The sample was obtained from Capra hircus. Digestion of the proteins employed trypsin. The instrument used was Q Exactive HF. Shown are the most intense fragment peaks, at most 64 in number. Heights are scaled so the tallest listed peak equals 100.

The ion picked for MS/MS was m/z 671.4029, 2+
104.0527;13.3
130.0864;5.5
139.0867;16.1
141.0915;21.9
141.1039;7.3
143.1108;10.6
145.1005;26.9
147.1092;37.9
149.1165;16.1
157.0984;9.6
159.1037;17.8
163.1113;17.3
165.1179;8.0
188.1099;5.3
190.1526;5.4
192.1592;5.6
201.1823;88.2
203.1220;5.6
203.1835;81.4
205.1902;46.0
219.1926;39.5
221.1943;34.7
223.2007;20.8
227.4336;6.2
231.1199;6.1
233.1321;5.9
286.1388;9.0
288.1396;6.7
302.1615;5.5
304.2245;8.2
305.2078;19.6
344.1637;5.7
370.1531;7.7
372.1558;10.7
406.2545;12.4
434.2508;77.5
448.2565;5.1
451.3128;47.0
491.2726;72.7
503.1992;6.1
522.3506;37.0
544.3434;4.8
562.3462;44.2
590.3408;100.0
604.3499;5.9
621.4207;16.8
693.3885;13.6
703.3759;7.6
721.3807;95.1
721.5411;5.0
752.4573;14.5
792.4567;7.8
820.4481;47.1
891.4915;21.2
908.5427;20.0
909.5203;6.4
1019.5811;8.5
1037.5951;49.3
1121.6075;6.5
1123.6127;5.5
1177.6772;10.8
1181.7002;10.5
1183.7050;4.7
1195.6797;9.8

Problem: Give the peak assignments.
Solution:
451.3128: y1 +K(+304.21)
522.3506: y2 +A
621.4207: y3 +V
752.4573: y4 +M
908.5427: y6 +GV
434.2508: b1 +(+304.21)-E
491.2726: b2 +G
590.3408: b3 +V
721.3807: b4 +M
820.4481: b5 +V
891.4915: b6 +A
703.3759: b4-H2O
406.2545: a1
562.3462: a3
693.3885: a4
792.4567: a5
104.0527: Imm-M
305.2078: cleaved tag

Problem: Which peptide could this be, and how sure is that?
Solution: (+304.21)-EGVMVAK(+304.21)
Est. probability: 99%
Alternatives: none